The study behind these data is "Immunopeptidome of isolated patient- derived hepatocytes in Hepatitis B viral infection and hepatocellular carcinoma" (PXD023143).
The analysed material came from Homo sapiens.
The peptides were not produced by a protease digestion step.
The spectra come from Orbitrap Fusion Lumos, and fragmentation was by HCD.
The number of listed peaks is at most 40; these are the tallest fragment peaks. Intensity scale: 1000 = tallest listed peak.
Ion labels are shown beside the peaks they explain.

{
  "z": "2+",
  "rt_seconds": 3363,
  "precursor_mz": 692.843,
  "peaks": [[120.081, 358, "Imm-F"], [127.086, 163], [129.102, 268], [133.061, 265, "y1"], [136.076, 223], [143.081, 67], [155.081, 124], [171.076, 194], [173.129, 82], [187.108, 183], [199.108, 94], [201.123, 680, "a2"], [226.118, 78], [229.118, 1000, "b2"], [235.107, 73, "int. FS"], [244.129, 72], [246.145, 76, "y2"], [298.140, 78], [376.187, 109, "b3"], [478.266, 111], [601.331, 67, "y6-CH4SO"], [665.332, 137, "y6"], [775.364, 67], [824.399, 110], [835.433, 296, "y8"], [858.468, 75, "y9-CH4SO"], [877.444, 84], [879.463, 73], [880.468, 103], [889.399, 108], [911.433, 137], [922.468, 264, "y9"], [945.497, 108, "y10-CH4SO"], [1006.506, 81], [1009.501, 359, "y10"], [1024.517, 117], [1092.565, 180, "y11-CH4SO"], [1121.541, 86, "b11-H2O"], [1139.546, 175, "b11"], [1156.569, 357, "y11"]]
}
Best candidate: VEFSSGLKGM(ox)SLN (0.99)
Mods: oxidation on M10; Chemical formula: C59H97N15O21S; Calculated monoisotopic mass: 1383.6704 Da; Backbone bonds with an ion: 7 of 12; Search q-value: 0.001; From protein: ATP synthase F(1) complex subunit alpha, mitochondrial (ATP5F1A, P25705); Protein's organism: Homo sapiens; Measured neutral mass: 1383.671 Da